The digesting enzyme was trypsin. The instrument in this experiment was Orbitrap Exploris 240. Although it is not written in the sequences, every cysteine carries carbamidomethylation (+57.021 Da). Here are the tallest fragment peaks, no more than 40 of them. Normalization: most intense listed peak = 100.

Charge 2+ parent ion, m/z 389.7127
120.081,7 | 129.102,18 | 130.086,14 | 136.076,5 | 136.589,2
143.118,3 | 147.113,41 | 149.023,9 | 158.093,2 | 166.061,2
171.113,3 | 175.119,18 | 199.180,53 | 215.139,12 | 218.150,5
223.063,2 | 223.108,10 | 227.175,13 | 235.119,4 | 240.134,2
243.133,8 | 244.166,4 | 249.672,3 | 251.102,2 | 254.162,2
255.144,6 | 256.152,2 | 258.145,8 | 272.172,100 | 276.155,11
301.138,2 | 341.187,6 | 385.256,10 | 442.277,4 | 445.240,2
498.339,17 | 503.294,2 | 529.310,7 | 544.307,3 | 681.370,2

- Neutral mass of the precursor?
  777.411 Da, from (m/z − 1.00728) × 2.

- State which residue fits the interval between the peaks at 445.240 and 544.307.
  That is a gap of 99.067, so it matches valine (V) (residue mass 99.068).

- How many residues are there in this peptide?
  7 residues long.

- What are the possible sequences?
  PHVSNPK
Confidence: 99%

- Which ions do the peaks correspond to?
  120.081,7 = n/a | 129.102,18 = y1-H2O | 130.086,14 = y1-NH3 | 136.076,5 = n/a | 136.589,2 = n/a
143.118,3 = n/a | 147.113,41 = y1 | 149.023,9 = n/a | 158.093,2 = n/a | 166.061,2 = n/a
171.113,3 = n/a | 175.119,18 = n/a | 199.180,53 = n/a | 215.139,12 = n/a | 218.150,5 = n/a
223.063,2 = n/a | 223.108,10 = n/a | 227.175,13 = n/a | 235.119,4 = b2 | 240.134,2 = n/a
243.133,8 = n/a | 244.166,4 = y2 | 249.672,3 = n/a | 251.102,2 = n/a | 254.162,2 = n/a
255.144,6 = n/a | 256.152,2 = n/a | 258.145,8 = n/a | 272.172,100 = n/a | 276.155,11 = n/a
301.138,2 = n/a | 341.187,6 = y6++ | 385.256,10 = n/a | 442.277,4 = n/a | 445.240,2 = y4
498.339,17 = n/a | 503.294,2 = n/a | 529.310,7 = n/a | 544.307,3 = y5 | 681.370,2 = y6

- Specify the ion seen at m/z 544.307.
  m/z 544.307 is assigned as y5, that is, the last 5 residues (VSNPK), charge 1+.

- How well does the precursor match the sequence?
  Referenced to the computed m/z of 389.7139, the error is -3.2 ppm.

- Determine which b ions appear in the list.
  b2.